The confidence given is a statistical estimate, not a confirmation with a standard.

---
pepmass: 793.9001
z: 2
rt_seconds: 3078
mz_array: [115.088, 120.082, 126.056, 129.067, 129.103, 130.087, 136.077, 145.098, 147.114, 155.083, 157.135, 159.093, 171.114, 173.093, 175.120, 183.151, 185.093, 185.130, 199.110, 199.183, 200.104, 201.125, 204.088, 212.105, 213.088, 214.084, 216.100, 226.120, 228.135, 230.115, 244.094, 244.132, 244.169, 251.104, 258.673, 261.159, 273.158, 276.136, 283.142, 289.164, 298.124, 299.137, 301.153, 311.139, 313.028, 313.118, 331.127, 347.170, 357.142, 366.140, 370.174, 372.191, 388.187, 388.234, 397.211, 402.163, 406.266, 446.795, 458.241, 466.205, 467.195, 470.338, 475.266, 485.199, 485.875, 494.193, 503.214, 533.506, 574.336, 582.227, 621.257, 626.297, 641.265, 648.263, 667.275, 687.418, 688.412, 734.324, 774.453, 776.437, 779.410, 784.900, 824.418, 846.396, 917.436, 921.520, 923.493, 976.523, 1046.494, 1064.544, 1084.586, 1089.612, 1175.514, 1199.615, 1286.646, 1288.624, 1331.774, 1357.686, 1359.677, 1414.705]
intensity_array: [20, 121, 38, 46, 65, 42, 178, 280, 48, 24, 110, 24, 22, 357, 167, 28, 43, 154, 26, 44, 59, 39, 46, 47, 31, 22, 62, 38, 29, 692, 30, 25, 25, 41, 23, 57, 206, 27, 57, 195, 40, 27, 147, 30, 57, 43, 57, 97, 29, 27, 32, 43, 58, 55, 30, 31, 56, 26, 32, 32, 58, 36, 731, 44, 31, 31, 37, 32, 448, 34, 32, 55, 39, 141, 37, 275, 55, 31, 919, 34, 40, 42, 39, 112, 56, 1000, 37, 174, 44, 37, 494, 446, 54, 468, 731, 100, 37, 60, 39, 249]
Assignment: TAGASDYFSLVSVNR (almost certain)
Molecular formula: C69H107N19O24; Calculated monoisotopic mass: 1585.7736 Da; Precursor mass error: +7.6 ppm; Bond coverage: 13 of 14; Protein match: Cadherin-related family member 5 (CDHR5, Q9HBB8); Position in protein: 168-182; Precursor neutral mass: 1585.786 Da; Residues whose order the peaks leave open: T1-A2
Annotated peaks: 120.08 = immonium F; 129.07 = AG internal; 136.08 = immonium Y; 145.10 = a2; 155.08 = b2-H2O; 173.09 = b2; 175.12 = y1; 200.10 = AGA internal; 201.13 = SL internal; 212.11 = b3-H2O; 216.10 = GAS internal; 230.12 = b3; 273.16 = a4; 283.14 = b4-H2O; 289.16 = y2; 301.15 = b4; 311.14 = YF internal; 331.13 = GASD internal; 370.17 = b5-H2O; 388.19 = b5; 388.23 = y3; 458.24 = y4-NH3; 475.27 = y4; 485.20 = b6-H2O; 503.21 = b6; 574.34 = y5; 648.26 = b7-H2O; 687.42 = y6; 774.45 = y7; 784.90 = p-H2O++; 921.52 = y8; 1084.59 = y9; 1199.62 = y10; 1286.65 = y11; 1357.69 = y12; 1414.71 = y13

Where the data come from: The sample was sourced from Homo sapiens. Fragmented by HCD.